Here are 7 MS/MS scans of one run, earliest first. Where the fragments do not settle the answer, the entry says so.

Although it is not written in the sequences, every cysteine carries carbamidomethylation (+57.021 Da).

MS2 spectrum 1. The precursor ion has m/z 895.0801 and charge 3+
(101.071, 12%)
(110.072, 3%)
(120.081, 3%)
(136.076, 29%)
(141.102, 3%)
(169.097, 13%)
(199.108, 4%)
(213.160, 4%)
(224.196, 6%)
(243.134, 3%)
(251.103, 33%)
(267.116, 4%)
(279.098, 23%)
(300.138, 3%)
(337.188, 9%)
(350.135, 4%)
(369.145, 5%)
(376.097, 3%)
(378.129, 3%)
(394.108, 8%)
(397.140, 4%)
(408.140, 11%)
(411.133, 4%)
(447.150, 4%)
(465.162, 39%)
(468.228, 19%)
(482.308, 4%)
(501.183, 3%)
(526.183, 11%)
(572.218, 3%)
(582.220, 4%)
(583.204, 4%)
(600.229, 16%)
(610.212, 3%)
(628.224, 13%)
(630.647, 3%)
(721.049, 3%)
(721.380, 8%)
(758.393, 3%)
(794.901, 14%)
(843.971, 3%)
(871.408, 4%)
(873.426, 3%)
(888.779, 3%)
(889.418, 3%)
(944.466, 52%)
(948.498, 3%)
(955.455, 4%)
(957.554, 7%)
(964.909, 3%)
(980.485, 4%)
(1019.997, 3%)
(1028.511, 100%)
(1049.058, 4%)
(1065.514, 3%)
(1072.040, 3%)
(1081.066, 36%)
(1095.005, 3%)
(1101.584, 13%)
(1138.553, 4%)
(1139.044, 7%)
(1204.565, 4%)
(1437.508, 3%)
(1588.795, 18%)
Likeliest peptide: DYEGYPAPAMPDFQPGDTTVRLDK, 0.90
PTMs: none
Precursor mass error: -3.2 ppm
Cleavages seen: 7 of 23
Protein match: Very large A-kinase anchor protein (CRYBG3, Q68DQ2)
Location: 1940-1963
Protein's organism: Homo sapiens
Interpreted peaks: 1101.584 = y10 | 1588.795 = y14 | 794.901 = y14^2 | 944.466 = y17^2 | 1028.511 = y19^2 | 1138.553 = y21^2 | 279.098 = b2 | 408.140 = b3 | 465.162 = b4 | 628.224 = b5 | 1019.997 = y19-17^2 | 447.150 = b4-18 | 610.212 = b5-18 | 251.103 = a2 | 600.229 = a5 | 141.102 = int PA-28 | 169.097 = int PA | 300.138 = int PAM | 337.188 = int PAPA | 350.135 = int YEG | 468.228 = int PAPAM | 101.071 = imm Q | 120.081 = imm F | 136.076 = imm Y

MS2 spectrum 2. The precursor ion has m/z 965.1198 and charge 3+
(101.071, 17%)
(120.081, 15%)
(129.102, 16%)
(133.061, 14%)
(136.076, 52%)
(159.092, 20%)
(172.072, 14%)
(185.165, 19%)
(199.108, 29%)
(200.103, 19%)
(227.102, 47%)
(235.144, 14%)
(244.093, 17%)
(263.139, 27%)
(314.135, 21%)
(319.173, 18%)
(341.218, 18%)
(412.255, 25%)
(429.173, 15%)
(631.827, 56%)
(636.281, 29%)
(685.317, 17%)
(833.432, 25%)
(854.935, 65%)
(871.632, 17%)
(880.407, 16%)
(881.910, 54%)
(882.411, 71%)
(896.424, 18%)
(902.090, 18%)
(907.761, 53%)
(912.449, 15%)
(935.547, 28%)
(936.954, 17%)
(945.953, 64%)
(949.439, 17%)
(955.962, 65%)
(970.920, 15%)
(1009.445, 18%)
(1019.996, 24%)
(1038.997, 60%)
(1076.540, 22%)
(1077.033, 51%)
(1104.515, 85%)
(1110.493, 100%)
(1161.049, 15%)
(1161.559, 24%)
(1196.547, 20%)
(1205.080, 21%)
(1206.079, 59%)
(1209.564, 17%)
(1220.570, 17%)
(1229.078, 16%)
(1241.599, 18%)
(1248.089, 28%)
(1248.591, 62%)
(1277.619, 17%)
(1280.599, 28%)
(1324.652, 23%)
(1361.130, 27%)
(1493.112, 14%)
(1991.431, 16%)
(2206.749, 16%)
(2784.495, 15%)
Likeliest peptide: GNPESSLMWKPQEQAVTEMISEESGK via the M+1 peak, 0.90
PTMs: none
Cleavages seen: 13 of 25
Protein match: Sentrin-specific protease 2 (SENP2, Q9HC62)
Location: 170-195
Protein's organism: Homo sapiens
Interpreted peaks: 636.281 = y6 | 880.407 = y8 | 1009.445 = y9 | 1110.493 = y10 | 1209.564 = y11 | 1280.599 = y12 | 881.910 = y16^2 | 945.953 = y17^2 | 1038.997 = y18^2 | 1104.515 = y19^2 | 1161.049 = y20^2 | 1248.089 = y22^2 | 1361.130 = y24^2 | 907.761 = y24^3 | 172.072 = b2 | 685.317 = b7 | 129.102 = y1-18 | 936.954 = y17-18^2 | 314.135 = int PES | 101.071 = imm Q | 159.092 = imm W | 882.411 = y16^2 isotope | 1161.559 = y20^2 isotope | 1248.591 = y22^2 isotope

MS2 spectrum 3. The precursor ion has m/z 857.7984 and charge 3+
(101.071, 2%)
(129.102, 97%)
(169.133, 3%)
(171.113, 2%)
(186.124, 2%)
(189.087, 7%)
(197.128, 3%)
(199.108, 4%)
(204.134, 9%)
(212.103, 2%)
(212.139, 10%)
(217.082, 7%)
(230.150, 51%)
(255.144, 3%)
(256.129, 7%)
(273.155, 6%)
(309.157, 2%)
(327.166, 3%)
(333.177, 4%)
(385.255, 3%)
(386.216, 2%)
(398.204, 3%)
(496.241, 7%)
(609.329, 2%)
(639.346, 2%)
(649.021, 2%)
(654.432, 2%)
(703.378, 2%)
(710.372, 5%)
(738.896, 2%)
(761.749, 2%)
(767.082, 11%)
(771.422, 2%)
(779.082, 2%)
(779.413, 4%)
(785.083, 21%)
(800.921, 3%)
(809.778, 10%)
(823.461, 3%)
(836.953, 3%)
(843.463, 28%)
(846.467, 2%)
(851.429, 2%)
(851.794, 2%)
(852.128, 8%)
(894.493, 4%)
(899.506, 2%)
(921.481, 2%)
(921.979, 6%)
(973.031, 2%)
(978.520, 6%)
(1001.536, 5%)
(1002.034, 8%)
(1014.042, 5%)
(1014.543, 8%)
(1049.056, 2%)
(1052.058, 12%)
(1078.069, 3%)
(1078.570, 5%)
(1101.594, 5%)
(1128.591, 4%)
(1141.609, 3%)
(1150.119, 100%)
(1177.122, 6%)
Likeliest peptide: (carb)-TKPVTGNLRPEEALQALTIYEGK, 0.90 / TK(carb)PVTGNLRPEEALQALTIYEGK, 0.05
Localization is not certain.
PTMs: carbamylation on the N-terminus
Precursor mass error: +1.1 ppm
Cleavages seen: 13 of 22
Protein match: Cytoplasmic dynein 1 heavy chain 1 (DYNC1H1, Q14204)
Location: 1264-1286
Protein's organism: Homo sapiens
Interpreted peaks for the first candidate: 204.134 = y2 | 333.177 = y3 | 496.241 = y4 | 609.329 = y5 | 710.372 = y6 | 823.461 = y7 | 894.493 = y8 | 973.031 = y17^2 | 1001.536 = y18^2 | 1052.058 = y19^2 | 1101.594 = y20^2 | 1150.119 = y21^2 | 767.082 = y21^3 | 809.778 = y22^3 | 273.155 = b2 | 129.102 = y1-18 | 186.124 = y2-18 | 1141.609 = y21-17^2 | 255.144 = b2-18 | 256.129 = b2-17 | 851.794 = prec-18^3 | 852.128 = prec-17^3 | 101.071 = imm Q | 1002.034 = y18^2 isotope

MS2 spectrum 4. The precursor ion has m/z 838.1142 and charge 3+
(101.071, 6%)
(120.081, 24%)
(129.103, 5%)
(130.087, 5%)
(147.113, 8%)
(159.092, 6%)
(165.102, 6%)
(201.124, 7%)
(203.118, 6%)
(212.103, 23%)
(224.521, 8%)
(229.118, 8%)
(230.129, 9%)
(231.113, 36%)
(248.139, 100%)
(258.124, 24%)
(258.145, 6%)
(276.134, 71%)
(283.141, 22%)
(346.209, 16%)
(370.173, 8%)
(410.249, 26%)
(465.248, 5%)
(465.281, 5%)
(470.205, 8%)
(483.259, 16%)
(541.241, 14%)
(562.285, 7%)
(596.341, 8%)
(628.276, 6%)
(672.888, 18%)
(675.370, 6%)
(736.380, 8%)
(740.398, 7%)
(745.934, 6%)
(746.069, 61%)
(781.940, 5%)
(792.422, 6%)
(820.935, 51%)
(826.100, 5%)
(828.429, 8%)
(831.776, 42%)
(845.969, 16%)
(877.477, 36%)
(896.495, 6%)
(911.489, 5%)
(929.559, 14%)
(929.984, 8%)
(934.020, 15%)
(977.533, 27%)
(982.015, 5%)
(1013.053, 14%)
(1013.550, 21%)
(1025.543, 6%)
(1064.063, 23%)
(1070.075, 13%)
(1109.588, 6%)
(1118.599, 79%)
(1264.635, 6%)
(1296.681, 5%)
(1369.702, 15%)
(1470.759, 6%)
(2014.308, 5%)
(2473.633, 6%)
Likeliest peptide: QFPNASLIGLTATATNHVLTDAQK via the M+1 peak, 0.90
PTMs: none
Cleavages seen: 16 of 23
Protein match: ATP-dependent DNA helicase Q1 (RECQL, P46063)
Location: 244-267
Protein's organism: Homo sapiens
Interpreted peaks: 147.113 = y1 | 346.209 = y3 | 562.285 = y5 | 675.370 = y6 | 911.489 = y8 | 1025.543 = y9 | 1369.702 = y13 | 1470.759 = y14 | 792.422 = y15^2 | 820.935 = y16^2 | 877.477 = y17^2 | 934.020 = y18^2 | 977.533 = y19^2 | 1013.053 = y20^2 | 1070.075 = y21^2 | 1118.599 = y22^2 | 746.069 = y22^3 | 276.134 = b2 | 129.103 = y1-18 | 130.087 = y1-17 | 258.145 = y2-17 | 1109.588 = y22-18^2 | 258.124 = b2-18 | 470.205 = b4-17 | 541.241 = b5-17 | 628.276 = b6-17 | 1296.681 = b13-18 | 101.071 = a1 | 248.139 = a2 | 831.776 = prec-18^3 | 201.124 = int SL | 212.103 = int PN | 283.141 = int PNA | 370.173 = int PNAS | 483.259 = int PNASL | 596.341 = int PNASLI | 120.081 = imm F | 1013.550 = y20^2 isotope

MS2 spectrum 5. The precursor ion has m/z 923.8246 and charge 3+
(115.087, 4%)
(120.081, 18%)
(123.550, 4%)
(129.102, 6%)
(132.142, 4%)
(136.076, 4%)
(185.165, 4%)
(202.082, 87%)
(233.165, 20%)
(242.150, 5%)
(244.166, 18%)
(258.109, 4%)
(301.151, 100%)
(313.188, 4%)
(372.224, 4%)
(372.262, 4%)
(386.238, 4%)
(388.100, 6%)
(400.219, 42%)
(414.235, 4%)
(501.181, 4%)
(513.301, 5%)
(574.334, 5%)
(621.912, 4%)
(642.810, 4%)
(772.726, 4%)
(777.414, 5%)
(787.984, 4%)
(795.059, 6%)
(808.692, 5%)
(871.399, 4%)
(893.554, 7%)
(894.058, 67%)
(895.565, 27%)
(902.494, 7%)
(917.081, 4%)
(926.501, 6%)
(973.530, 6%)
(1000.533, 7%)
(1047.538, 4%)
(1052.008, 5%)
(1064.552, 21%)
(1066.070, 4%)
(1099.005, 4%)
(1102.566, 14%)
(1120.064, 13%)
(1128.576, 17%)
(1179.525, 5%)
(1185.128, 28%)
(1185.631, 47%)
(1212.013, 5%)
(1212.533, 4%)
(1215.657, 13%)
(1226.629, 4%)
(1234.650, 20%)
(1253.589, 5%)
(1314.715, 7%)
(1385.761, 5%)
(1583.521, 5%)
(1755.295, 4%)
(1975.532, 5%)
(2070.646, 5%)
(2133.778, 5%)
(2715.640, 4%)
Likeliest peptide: SNVVIQEEELELAVLEAGSSEAVKPK via the M+1 peak, 0.90
PTMs: none
Cleavages seen: 13 of 25
Protein match: ATPase family AAA domain-containing protein 5 (ATAD5, Q96QE3)
Location: 369-394
Protein's organism: Homo sapiens
Interpreted peaks: 244.166 = y2 | 372.262 = y3 | 902.494 = y9 | 973.530 = y10 | 1102.566 = y11 | 1215.657 = y12 | 1314.715 = y13 | 1385.761 = y14 | 1064.552 = y20^2 | 1128.576 = y21^2 | 1185.128 = y22^2 | 1234.650 = y23^2 | 202.082 = b2 | 301.151 = b3 | 400.219 = b4 | 513.301 = b5 | 129.102 = y1-18 | 414.235 = y8-18^2 | 926.501 = y18-18^2 | 1120.064 = y21-17^2 | 1253.589 = b11-17 | 372.224 = a4 | 242.150 = int IQ | 258.109 = int QE | 313.188 = int NVV | 1185.631 = y22^2 isotope

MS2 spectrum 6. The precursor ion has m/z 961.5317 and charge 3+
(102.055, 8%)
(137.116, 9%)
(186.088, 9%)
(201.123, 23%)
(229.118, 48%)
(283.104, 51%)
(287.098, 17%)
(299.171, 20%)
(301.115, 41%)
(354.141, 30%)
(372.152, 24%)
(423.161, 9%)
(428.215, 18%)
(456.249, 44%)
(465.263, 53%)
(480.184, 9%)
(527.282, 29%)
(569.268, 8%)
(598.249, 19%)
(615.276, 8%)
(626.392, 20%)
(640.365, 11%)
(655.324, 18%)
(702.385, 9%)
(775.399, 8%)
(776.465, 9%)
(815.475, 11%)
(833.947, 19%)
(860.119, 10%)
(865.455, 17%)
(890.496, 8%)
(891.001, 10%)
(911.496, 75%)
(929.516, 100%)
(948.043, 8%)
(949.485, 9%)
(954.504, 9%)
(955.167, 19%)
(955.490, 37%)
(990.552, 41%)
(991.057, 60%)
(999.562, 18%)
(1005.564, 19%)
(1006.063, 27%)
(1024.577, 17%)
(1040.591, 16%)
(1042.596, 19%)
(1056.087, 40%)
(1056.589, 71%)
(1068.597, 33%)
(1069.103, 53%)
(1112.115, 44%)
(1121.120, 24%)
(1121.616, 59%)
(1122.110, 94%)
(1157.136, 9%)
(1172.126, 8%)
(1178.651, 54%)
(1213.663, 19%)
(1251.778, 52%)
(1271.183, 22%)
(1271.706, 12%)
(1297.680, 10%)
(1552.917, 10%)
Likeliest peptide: VELNALMTDETISNVPILILGNKIDR via the M+1 peak, 0.60 / VELNALMTDETISN(deam)VPILILGNKIDR, 0.30
Protein match: Small COPII coat GTPase SAR1A (SAR1A, Q9NR31)
Location: 113-138
Protein's organism: Homo sapiens
Interpreted peaks for the first candidate: 702.385 = y6 | 815.475 = y7 | 1251.778 = y11 | 626.392 = y11^2 | 776.465 = y14^2 | 948.043 = y17^2 | 1005.564 = y18^2 | 1056.087 = y19^2 | 1121.616 = y20^2 | 1213.663 = y22^2 | 229.118 = b2 | 456.249 = b4 | 527.282 = b5 | 640.365 = b6 | 201.123 = a2 | 299.171 = int LNA | 428.215 = int ELNA | 102.055 = imm E | 1006.063 = y18^2 isotope | 1056.589 = y19^2 isotope | 1122.110 = y20^2 isotope

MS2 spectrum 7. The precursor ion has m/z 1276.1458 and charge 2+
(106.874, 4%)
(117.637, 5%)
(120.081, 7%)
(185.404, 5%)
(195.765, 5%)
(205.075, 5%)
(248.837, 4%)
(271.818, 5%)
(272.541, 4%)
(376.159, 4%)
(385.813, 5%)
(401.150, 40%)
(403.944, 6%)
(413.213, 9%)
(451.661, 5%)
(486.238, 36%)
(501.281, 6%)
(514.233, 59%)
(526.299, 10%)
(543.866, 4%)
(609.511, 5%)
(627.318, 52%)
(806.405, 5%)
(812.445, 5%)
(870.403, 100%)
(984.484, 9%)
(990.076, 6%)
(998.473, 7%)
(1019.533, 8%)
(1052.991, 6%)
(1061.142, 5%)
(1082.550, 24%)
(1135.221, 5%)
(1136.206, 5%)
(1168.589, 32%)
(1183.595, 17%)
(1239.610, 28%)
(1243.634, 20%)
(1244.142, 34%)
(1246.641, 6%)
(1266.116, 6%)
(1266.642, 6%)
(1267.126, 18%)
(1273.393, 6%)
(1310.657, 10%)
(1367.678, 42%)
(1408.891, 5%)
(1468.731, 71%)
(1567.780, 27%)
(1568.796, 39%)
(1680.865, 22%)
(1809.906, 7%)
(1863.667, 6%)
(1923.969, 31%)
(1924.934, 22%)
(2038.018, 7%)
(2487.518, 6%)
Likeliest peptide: QAAMILNELVTGAAGLEVEDLHEK, 0.90
PTMs: none
Precursor mass error: -9.0 ppm
Cleavages seen: 12 of 23
Protein match: TELO2-interacting protein 1 homolog (TTI1, O43156)
Location: 521-544
Protein's organism: Homo sapiens
Interpreted peaks: 413.213 = y3 | 526.299 = y4 | 998.473 = y8 | 1168.589 = y10 | 1239.610 = y11 | 1310.657 = y12 | 1367.678 = y13 | 1468.731 = y14 | 1567.780 = y15 | 1680.865 = y16 | 1809.906 = y17 | 1923.969 = y18 | 1568.796 = y15 isotope

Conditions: The sample derives from Homo sapiens. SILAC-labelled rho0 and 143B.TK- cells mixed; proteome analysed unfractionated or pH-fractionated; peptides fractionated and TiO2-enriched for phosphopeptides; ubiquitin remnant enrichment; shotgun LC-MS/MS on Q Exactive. Conditions of this sample: material: cells; strain: 143B.TK- and its rho0 derivative (mixed); method: SILAC labelling, Q Exactive; silac mix: rho0 cells versus parental 143B.TK- cells. enzyme=trypsin. These are HCD spectra.